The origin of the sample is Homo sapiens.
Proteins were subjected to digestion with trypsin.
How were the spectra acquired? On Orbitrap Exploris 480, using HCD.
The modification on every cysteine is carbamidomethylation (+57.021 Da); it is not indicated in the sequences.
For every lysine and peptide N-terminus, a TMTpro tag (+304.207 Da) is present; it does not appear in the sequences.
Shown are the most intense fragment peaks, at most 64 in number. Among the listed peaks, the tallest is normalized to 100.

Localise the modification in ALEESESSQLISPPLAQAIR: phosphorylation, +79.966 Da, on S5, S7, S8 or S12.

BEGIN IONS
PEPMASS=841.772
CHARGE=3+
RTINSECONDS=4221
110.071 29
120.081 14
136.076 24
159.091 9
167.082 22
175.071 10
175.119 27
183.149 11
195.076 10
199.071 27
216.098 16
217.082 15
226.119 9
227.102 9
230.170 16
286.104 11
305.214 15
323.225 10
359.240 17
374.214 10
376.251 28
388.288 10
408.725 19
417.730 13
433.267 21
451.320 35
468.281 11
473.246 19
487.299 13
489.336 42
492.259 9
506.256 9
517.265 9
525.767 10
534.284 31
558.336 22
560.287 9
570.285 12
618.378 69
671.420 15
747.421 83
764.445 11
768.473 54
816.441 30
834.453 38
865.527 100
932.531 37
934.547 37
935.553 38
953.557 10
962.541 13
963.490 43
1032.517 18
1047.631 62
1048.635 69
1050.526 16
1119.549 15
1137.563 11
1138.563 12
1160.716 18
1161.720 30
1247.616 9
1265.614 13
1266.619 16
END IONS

The site of modification is S12; the peptide is ALEESESSQLIS(ph)PPLAQAIR. Fits S12, not S8: b8 at 1137.563 and b9 at 1265.614. A fit to b7 at 1050.526, b8 at 1137.563 and b9 at 1265.614 is obtained with S12 and not with S7. Evidence: b5 at 834.453, b6 at 963.490 and b7 at 1050.526. Fits S12. Does not fit S5.

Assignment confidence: almost certain
Peak identities:
ion	m/z
y8	865.527
b4	747.421
b3	618.378
y10-H3PO4 iso1	1048.635
y10-H3PO4	1047.631
y7	768.473
b6	963.490
b2	489.336
b5	834.453
y9-H3PO4 iso1	935.553
y9-H3PO4	934.547
b5-H2O	816.441
b1	376.251
y1	175.119
ES-H2O internal	199.071
y5	558.336
y8++	433.267
y9	1032.517
y11-H3PO4	1160.716
y3	359.240
b9 iso1	1266.619
b7	1050.526
SQ internal	216.098
ES internal	217.082
y6	671.420
whole tag	305.214
b8-H2O	1119.549
b9	1265.614
y4	487.299
b8 iso1	1138.563
b8	1137.563
SS internal	175.071
b9-H2O	1247.616